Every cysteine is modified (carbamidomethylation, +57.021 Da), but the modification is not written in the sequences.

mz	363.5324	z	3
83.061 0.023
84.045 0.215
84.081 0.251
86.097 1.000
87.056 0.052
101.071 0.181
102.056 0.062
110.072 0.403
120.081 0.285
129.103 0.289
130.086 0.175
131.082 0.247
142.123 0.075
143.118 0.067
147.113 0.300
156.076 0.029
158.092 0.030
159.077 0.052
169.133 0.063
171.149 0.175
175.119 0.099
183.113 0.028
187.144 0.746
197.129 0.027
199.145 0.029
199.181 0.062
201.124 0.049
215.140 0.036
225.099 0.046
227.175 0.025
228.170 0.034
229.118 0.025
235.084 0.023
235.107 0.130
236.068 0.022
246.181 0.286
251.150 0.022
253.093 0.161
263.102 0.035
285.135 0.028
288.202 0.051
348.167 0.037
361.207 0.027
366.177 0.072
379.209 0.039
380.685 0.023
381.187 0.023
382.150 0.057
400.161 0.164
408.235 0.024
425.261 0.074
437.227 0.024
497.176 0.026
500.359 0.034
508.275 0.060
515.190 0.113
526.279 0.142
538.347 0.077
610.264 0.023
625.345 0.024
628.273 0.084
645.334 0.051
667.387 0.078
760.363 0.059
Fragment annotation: 147.113 y1; 246.181 y2; 197.129 y3++; 508.275 y4; 760.363 y6; 380.685 y6++; 437.227 y7++; 129.103 y1-H2O; 130.086 y1-NH3; 228.170 y2-H2O; 366.177 int(IHD); 515.190 int(HDDF); 84.081 immonium K-NH3; 86.097 immonium L/I; 110.072 immonium H; 120.081 immonium F
Candidate: KSIHDDFVK (0.90); alternatively TIIDHFDVK isolated at M+1 (0.05)
Modified residues: none
Elemental formula: C49H77N13O15
Theoretical neutral mass: 1087.5662 Da
Matched intensity: 47%
Cleavages seen: 6 of 8
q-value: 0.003

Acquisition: The proteins had been digested by trypsin. Fragmentation was carried out by HCD.